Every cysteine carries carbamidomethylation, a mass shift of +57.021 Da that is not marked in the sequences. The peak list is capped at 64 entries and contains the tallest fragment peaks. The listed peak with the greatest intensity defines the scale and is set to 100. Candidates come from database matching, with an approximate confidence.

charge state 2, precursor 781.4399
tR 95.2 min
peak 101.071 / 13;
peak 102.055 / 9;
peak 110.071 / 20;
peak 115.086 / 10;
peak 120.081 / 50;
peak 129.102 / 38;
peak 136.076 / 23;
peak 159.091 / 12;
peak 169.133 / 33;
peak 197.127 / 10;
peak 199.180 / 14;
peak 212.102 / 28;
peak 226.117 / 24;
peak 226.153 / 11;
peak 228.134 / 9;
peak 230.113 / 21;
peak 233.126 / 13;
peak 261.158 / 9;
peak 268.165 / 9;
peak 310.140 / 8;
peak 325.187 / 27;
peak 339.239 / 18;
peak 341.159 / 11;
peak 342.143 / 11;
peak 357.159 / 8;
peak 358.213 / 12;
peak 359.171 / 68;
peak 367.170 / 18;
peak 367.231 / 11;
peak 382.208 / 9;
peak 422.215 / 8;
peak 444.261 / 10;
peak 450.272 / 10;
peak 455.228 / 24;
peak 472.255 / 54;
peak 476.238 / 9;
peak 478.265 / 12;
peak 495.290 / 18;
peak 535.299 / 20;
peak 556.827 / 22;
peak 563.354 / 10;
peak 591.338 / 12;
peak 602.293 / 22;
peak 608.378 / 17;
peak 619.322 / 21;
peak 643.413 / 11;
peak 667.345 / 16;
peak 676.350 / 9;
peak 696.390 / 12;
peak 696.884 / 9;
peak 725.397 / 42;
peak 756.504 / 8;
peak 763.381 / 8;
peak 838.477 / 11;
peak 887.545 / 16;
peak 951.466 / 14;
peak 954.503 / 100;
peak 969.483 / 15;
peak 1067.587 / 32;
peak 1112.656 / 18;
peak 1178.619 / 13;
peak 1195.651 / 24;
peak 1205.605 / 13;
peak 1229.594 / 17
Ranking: {"LGPVQLPYTLLHPN": 0.99}
Mods: none; Calculated monoisotopic mass: 1560.8664 Da; Intensity explained: 38%; Bond coverage: 7 of 13; Precursor neutral mass: 1560.865 Da; Specificity: one end was not made by the enzyme; Order not shown by the fragments: L1-G2, P7-L11, P13-N14
Marked peaks: y2 = 230.11, y3 = 367.17, y8 = 954.50, y9 = 1067.59, y10 = 1195.65, y12^2 = 696.39, b3 = 268.17, b4 = 367.23, b5 = 495.29, b6 = 608.38, y2-18 = 212.10, y10-17 = 1178.62, b5-17 = 478.27, a4 = 339.24, internal PVQ = 325.19, internal GPVQ = 382.21, internal PYTLLH = 725.40, Imm-Q = 101.07, Imm-H = 110.07, Imm-Y = 136.08

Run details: The proteins were cleaved with trypsin. Instrument: Orbitrap Exploris 480 (fragmentation by HCD).